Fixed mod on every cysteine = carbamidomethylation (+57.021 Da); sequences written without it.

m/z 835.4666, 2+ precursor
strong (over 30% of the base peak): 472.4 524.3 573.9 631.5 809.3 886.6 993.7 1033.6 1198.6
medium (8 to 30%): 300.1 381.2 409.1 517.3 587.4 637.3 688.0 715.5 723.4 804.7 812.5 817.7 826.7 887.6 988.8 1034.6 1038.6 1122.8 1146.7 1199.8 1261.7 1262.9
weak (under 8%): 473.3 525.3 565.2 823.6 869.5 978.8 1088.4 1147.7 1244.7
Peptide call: [-17.0265]-QLAIDLFGNKDALIR [firm]
Modifications: cyclisation to pyroglutamate on the N-terminus
Elemental formula: C76H124N20O22
Precursor mass error: -0.8 ppm
Intensity explained: 79%
From protein: ATP-dependent Clp protease ATP-binding subunit ClpL (clpL, Q99R88)
Residues: 469-483
Protein's organism: Staphylococcus aureus
Precursor neutral mass: 1668.919 Da
Order taken from the database: Q1-L2, G8-N9, A12-R15
Fragment ions:
381.2	a4
409.1	b4
472.4	y4
473.3	y4+i
517.3	y9²⁺
524.3	b5
525.3	b5+i
573.9	y10²⁺
587.4	y5
631.5	y11²⁺
637.3	b6
688.0	y12²⁺
715.5	y6
723.4	y13²⁺
812.5	y7-NH3
823.6	b8-H2O
826.7	precursor-H2O²⁺
869.5	y8-NH3
886.6	y8
887.6	y8+i
1033.6	y9
1034.6	y9+i
1146.7	y10
1147.7	y10+i
1198.6	b11
1199.8	b11+i
1244.7	y11-NH3
1261.7	y11
1262.9	y11+i

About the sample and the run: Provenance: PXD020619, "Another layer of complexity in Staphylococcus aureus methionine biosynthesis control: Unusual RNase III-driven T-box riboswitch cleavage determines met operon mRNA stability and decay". Organism: Staphylococcus aureus subsp. aureus str. Newman. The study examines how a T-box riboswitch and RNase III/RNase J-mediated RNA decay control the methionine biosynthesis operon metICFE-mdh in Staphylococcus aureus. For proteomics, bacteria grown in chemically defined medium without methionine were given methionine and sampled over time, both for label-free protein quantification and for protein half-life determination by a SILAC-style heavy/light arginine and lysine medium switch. Experimental condition: strain: Newman; material: cells; medium: chemically defined medium without methionine; treatment: methionine addition after methionine deprivation; dose: 10 mM methionine; time: 240 min after methionine addition; method: Orbitrap Elite, label-free. Digestion: trypsin. Fragmentation was carried out by CID. Fragment tolerance: 0.5 m/z.